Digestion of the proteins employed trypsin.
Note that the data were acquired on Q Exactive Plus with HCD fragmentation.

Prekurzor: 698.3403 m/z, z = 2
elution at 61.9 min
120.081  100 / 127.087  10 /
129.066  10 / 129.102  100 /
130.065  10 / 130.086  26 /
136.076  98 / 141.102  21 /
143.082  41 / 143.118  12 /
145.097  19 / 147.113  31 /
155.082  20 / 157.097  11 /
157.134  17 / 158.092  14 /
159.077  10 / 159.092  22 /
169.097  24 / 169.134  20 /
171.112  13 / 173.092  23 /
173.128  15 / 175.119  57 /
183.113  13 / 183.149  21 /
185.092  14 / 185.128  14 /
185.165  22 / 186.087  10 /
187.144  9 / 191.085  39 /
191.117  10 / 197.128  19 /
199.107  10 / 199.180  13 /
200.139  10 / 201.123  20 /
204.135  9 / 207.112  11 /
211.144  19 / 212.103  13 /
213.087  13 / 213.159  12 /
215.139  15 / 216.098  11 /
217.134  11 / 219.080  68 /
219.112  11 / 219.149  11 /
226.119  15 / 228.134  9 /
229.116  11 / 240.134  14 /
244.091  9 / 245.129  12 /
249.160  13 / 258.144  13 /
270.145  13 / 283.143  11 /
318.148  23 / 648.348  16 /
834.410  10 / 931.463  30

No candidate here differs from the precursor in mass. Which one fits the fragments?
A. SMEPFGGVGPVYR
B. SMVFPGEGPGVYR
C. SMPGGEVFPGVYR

B, peptide SMVFPGEGPGVYR. Matches among the b and y ions: 2 for A, 6 for B and 2 for C.

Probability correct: 99%
Assignments: 175.119 -> y_1, 648.348 -> y_6, 834.410 -> y_8, 931.463 -> y_9, 219.080 -> b_2, 318.148 -> b_3, 158.092 -> y_1-NH3, 191.085 -> a_2, 212.103 -> int. GPG, 244.091 -> int. GEG, 120.081 -> imm F, 136.076 -> imm Y